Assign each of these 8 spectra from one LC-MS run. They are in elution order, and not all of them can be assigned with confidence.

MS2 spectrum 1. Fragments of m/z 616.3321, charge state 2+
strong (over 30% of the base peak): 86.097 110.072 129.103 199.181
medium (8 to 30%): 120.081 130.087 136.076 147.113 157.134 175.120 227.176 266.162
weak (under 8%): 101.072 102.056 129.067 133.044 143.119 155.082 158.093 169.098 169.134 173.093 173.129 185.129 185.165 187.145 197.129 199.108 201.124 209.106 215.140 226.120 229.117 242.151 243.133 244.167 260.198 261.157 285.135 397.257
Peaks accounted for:
86.097  L/I immonium
102.056  E immonium
110.072  H immonium
120.081  F immonium
133.044  C(cam) immonium
199.181  a2
215.140  int LE-CO
227.176  b2
243.133  int LE
260.198  y2
266.162  int HK
285.135  int FH
397.257  y3
Rank 1: LLEAC[Carbamidomethyl]TFHKL (0.90)

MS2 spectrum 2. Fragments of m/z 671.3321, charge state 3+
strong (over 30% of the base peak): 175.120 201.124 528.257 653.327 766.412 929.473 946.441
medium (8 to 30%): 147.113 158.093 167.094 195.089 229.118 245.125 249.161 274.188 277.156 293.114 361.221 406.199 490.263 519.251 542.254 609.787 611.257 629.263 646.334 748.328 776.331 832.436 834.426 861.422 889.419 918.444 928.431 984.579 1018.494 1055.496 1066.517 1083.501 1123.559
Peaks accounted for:
158.093  y1-NH3
167.094  int GH-CO
175.120  y1
195.089  int GH
201.124  int EV-CO
229.118  int EV
245.125  y2-NH3
249.161  int YL-CO
277.156  int YL
293.114  int YE
361.221  y3
406.199  int LYE
490.263  y4
542.254  b9 2+
611.257  b5-H2O
629.263  b5
653.327  y5
766.412  y6
776.331  b6
861.422  a7
889.419  b7
918.444  a8
928.431  b8-H2O
929.473  y7
946.441  b8
1083.501  b9
1123.559  y9
Rank 1: ENNDRFIGHYLYEVSR (0.99)

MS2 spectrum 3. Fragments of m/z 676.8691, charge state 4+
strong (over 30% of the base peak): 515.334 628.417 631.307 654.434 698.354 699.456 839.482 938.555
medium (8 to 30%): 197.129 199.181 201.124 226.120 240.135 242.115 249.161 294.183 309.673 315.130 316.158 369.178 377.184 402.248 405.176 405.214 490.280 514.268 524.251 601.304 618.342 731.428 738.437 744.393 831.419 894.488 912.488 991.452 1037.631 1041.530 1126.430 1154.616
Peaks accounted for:
197.129  b2
240.135  int PAA
242.115  int PSG
294.183  y2
405.176  int PSGY
405.214  int QLY
490.280  int PAALH
514.268  y4
601.304  y5
618.342  int PAALHQ
698.354  y6
912.488  y8
1041.530  y9
1154.616  y10
Rank 1: VPAALHQLYLDSNKIETIPSGYFK (0.90)

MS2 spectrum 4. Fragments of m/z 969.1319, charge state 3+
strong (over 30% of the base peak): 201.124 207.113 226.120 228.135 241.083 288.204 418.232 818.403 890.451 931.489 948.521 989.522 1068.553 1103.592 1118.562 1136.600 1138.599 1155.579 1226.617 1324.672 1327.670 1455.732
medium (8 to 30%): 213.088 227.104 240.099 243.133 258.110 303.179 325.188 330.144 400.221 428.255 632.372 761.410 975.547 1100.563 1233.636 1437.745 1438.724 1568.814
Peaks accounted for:
201.124  y2-NH3
207.113  a2
400.221  y4-H2O
418.232  y4
761.410  y7
890.451  y8
989.522  y9
1100.563  y10-H2O
1118.562  y10
Rank 1: SFPSYYTSQVQEEQIEVEETIEAAK (0.90)

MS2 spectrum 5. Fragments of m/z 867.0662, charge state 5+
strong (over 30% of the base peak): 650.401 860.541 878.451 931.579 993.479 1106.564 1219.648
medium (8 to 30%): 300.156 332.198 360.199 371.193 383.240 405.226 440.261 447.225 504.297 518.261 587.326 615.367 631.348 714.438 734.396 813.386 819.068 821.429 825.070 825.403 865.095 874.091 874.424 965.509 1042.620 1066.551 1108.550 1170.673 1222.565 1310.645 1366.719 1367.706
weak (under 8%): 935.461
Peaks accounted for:
332.198  int FLA
383.240  y3
405.226  int PLGH
440.261  y4
504.297  int PLGHV
615.367  int PLPLGH
650.401  y6
825.070  b22 3+
825.403  b22 3+ iso1
860.541  y8
874.091  b23 3+
874.424  b23 3+ iso1
931.579  y9
935.461  b8
993.479  b18-NH3 2+
1042.620  y10-NH3
1106.564  b20-H2O 2+
1170.673  y11-NH3
1222.565  b11
1310.645  b23 2+
Rank 1: EKDLNTFSATDLKDLSSHQVNEFLAQVLQQAPLPLGHVK (0.60)

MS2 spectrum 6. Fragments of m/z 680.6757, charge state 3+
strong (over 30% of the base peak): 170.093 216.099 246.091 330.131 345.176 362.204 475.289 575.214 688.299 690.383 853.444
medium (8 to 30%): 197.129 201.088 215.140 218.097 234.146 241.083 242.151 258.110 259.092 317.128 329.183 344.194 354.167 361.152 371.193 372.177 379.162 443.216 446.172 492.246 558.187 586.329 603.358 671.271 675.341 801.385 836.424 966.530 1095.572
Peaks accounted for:
234.146  y2
329.183  int SQI
330.131  int AEE
344.194  y3-H2O
345.176  y3-NH3
354.167  int EEI-H2O
361.152  int YSQ-H2O
362.204  y3
371.193  int IQE
372.177  int EEI
379.162  int YSQ
443.216  int AEEI
475.289  y4
492.246  int IYSQ
690.383  y6
836.424  y7-NH3
853.444  y7
966.530  y8
1095.572  y9
Rank 1: NM[Oxidation]AEEIIQEIYSQIQSK (0.90)

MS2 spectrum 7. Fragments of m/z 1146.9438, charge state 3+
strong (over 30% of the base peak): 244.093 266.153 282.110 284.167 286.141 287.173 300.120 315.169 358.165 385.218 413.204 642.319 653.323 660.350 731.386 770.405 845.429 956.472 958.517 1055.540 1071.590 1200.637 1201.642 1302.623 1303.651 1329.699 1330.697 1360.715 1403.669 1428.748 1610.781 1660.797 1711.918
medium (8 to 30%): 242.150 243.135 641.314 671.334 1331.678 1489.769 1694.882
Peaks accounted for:
243.135  int LE
244.093  int QD
282.110  int DPS-H2O
284.167  y2
286.141  int DLG
300.120  int DPS
315.169  int VTGG
385.218  y3
641.314  int PSVVEE
660.350  y5
731.386  y6
770.405  b8
845.429  y7
958.517  y8
1055.540  b11
1071.590  y9
1200.637  y10
1201.642  y10 iso1
1329.699  y11
1330.697  y11 iso1
1428.748  y12
1694.882  y15-NH3
1711.918  y15
Rank 1: IVTGGVQDLGDITTLEDPSVVEEILNAFQTHK (0.90)

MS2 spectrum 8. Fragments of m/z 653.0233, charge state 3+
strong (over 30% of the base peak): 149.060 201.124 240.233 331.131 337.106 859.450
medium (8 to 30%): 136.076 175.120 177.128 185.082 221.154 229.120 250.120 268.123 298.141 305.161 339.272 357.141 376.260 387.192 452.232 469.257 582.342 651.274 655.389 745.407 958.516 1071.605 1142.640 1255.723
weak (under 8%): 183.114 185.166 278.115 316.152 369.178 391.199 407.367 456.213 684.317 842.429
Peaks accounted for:
136.076  Y immonium
175.120  y1
201.124  a2
229.120  b2
250.120  int NY-CO
278.115  int NY
298.141  b3-H2O
305.161  y2-NH3
316.152  b3
369.178  b4-H2O
387.192  b4
391.199  int NYI
452.232  y3-NH3
469.257  y3
582.342  y4
684.317  b7-H2O
745.407  y5
842.429  y6-NH3
859.450  y6
958.516  y7
1071.605  y8
1142.640  y9
1255.723  y10
Rank 1: DLSADTVLALVNYIFFR (0.99)

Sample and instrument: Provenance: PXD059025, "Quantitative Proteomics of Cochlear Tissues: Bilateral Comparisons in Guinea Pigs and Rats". Species in the dataset: Rattus norvegicus and Cavia porcellus. Conditions of this sample: run type: fraction series; material: cochlea (whole tissue); health: healthy; extract: SDS-PAGE in-gel trypsin digest; fraction: gel slice 4. Digestion protease: trypsin. Peptides were fragmented with HCD and the spectra were recorded on Q Exactive.